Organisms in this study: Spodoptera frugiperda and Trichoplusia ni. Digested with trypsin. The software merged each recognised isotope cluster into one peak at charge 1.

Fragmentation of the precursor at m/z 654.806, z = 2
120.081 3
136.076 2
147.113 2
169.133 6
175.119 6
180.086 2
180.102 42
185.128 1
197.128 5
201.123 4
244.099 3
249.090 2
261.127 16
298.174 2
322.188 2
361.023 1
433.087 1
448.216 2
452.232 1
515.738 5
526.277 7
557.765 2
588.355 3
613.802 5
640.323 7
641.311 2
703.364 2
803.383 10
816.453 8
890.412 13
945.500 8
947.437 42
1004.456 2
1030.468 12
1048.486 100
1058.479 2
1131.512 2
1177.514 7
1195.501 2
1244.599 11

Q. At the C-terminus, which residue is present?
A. Arginine (R).

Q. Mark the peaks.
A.
120.081: imm F
136.076: imm Y
175.119: y1
197.128: b2-CH4SO
249.090: internal-M(+15.99)T
261.127: b2
298.174: b3-CH4SO
322.188: y2
452.232: y3-NH3
515.738: y9-H2O^2
526.277: y4
640.323: y5
803.383: y6
890.412: y7
947.437: y8
1030.468: y9-H2O
1048.486: y9
1177.514: y10-H2O

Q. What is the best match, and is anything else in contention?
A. LM(+15.99)TGSYNGFFR
Reliability: confident, 99%

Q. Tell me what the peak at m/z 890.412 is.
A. m/z 890.412 is assigned as y7, that is, the last 7 residues (SYNGFFR), charge 1+.

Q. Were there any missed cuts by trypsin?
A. No missed cleavages.

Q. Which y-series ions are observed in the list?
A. y1, y2, y4, y5, y6, y7, y8 and y9.